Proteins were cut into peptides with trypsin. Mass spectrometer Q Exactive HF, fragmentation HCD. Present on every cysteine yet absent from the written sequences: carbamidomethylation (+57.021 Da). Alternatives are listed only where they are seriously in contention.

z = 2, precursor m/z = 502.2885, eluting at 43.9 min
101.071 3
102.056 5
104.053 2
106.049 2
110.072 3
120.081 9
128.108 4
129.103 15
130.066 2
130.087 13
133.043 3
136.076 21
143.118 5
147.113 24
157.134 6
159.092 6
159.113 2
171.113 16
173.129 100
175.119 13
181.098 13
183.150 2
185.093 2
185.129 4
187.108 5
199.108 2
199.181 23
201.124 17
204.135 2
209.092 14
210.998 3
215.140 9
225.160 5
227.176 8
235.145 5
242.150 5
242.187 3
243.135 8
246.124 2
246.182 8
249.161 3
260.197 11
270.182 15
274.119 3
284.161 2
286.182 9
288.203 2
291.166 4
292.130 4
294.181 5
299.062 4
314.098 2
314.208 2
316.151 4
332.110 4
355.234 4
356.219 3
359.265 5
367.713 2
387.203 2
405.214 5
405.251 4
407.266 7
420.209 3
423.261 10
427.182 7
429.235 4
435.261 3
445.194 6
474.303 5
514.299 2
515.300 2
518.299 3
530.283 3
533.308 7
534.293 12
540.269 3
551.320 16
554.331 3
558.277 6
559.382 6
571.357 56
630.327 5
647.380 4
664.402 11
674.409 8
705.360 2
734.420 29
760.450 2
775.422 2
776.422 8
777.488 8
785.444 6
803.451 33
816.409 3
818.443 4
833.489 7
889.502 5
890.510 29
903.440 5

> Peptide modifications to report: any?
Modifications to report: none.

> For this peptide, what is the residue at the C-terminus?
Lysine, written K.

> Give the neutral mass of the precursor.
1002.562 Da, which is the difference m/z − 1.00728 multiplied by 2.

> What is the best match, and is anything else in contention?
SIEDSLLVK
Match probability: 0.99
Alternative assignments: none in contention

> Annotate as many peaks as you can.
147.113,y1
246.182,y2
359.265,y3
559.382,y5
674.409,y6
803.451,y7
201.124,b2
445.194,b4
129.103,y1-18
130.087,y1-17
785.444,y7-18
427.182,b4-18
173.129,a2
314.098,int. EDS-18
314.208,int. SLL
316.151,int. DSL
332.110,int. EDS
429.235,int. DSLL
102.056,immonium E

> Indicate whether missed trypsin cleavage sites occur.
None present.

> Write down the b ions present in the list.
b2 and b4.

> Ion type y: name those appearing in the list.
y1, y2, y3, y5, y6 and y7.

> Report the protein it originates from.
Adenylate kinase (LOC116301898, A0A6P8IJK9, Actinia tenebrosa), residues 153 to 161.